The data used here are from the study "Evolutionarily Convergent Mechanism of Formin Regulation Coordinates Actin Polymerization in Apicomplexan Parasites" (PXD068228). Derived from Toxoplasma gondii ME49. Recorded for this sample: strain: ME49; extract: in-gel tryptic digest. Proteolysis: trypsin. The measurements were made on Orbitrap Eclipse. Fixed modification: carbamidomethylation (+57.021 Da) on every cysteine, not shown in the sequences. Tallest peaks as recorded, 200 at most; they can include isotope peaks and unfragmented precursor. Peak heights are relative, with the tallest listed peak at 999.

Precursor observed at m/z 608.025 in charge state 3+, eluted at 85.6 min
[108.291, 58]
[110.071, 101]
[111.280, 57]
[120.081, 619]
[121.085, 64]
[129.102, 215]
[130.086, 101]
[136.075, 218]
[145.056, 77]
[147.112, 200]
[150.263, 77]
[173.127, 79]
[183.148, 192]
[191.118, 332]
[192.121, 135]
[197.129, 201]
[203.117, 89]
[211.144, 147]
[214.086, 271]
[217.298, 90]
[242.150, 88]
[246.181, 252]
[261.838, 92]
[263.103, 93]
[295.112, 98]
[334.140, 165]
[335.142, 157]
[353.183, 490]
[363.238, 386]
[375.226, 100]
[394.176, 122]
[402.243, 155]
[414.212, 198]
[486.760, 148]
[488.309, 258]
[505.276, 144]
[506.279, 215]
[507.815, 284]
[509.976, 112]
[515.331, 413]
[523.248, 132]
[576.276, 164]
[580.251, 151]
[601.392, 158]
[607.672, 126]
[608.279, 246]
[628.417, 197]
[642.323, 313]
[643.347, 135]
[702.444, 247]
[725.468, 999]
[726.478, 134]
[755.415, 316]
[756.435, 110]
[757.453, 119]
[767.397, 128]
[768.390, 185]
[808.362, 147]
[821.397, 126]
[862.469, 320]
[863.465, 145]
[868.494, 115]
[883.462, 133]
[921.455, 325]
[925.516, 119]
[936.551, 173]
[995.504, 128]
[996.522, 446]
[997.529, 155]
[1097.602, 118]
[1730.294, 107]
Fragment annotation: 110.071 immonium H, 136.075 immonium Y, 242.150 int IGA, 363.238 y6(2+), 402.243 y3, 414.212 b3, 515.331 y4, 628.417 y5, 642.323 b5, 725.468 y6, 726.478 y6 13C, 755.415 b6, 868.494 b7, 925.516 b8, 1097.602 b10
ID: YLHVEIIGATPIIVQR
Probability correct: 99%
Modified residues: none | Elemental formula: C85H140N22O22 | Calculated monoisotopic mass: 1821.0513 Da | Matched intensity: 28% | Backbone bonds with an ion: 9 of 15 | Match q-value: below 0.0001 | Order taken from the database: Y1-H3, V4-E5, A9-T10, V14-R16